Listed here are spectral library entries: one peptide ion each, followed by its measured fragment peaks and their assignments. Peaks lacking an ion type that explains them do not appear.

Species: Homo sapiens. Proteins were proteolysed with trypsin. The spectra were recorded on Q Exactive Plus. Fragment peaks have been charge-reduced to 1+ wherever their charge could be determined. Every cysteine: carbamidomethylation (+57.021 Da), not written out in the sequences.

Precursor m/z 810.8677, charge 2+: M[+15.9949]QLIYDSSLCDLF
120.080 22 immonium F
133.042 26 immonium C(cam)
136.075 3 immonium Y
166.084 17 y1
183.110 2 SL-H2O internal
201.121 26 SL internal
229.116 3 DL internal
259.072 11 b2-NH3
274.119 2 LC internal
276.062 65 CD internal
276.098 57 b2
279.095 2 YD internal
279.167 14 y2
325.186 9 b3-CH4SO
355.229 2 QLI internal
361.188 4 a3
371.170 2 b3-H2O
389.142 15 LCD internal
389.184 100 b3
438.266 5 b4-CH4SO
474.270 14 a4
502.264 51 b4
665.325 14 b5
780.352 13 b6
936.402 13 b8-H2O
Confidence: high

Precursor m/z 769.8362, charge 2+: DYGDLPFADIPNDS
106.049 5 y1
120.080 10 immonium F
136.075 15 immonium Y
184.106 4 PN-CO internal
203.065 5 y2-H2O
211.143 2 LP internal
212.101 42 PN internal
217.132 13 PF-CO internal
221.075 7 y2
229.116 3 DL internal
230.075 14 ND internal
245.126 15 PF internal
251.100 57 a2
279.095 23 b2
316.163 13 PFA internal
317.106 5 y3-H2O
327.127 45 PND internal
334.137 4 FAD internal
335.117 9 y3
336.116 21 b3
414.157 8 y4-H2O
415.142 23 y4-NH3
431.189 87 PFAD internal
432.168 100 y4
451.142 33 b4
536.229 4 a5
544.270 34 PFADI internal
564.224 12 b5
994.404 4 b9
Confidence: high

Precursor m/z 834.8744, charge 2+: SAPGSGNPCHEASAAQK
129.102 22 y1-H2O
130.086 13 y1-NH3
131.081 16 a2
147.113 18 y1
155.081 15 PG internal
159.076 7 b2
200.103 6 AQ internal
224.103 5 PGS-H2O internal
242.113 15 PGS internal
257.160 16 y2-H2O
258.144 30 y2-NH3
275.171 13 y2
299.134 11 PGSG internal
346.208 18 y3
413.177 39 PGSGN internal
417.245 10 y4
504.277 14 y5
524.190 10 PCHE internal
575.313 17 y6
595.229 10 PCHEA internal
682.261 5 PCHEAS internal
704.356 14 y7
841.415 19 y8
1001.445 9 y9
1076.417 21 b11-H2O
1081.474 8 y10-NH3
1094.431 20 b11
1098.498 77 y10
1137.473 9 a12
1147.453 21 b12-H2O
1165.466 25 b12
1212.538 8 y11
1269.561 8 y12
1356.592 12 y13
1394.578 7 b15
1413.614 17 y14
1493.646 20 y15-NH3
1510.667 100 y15
1668.736 6 precursor
Confidence: high

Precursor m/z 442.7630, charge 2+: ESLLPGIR
70.066 26 immonium P
84.045 6 immonium E-H2O
86.097 100 immonium L/I
102.055 7 a1
155.081 3 PG internal
158.092 2 y1-NH3
173.128 2 SL-CO internal
175.119 11 y1
183.149 4 LP-CO internal
189.086 2 a2
199.070 5 b2-H2O
201.122 4 SL internal
211.143 1 LP internal
217.081 3 b2
221.641 7 y4++
312.154 6 b3-H2O
345.223 3 y3
425.250 8 y4-NH3
555.359 6 y5
668.442 3 y6
Confidence: high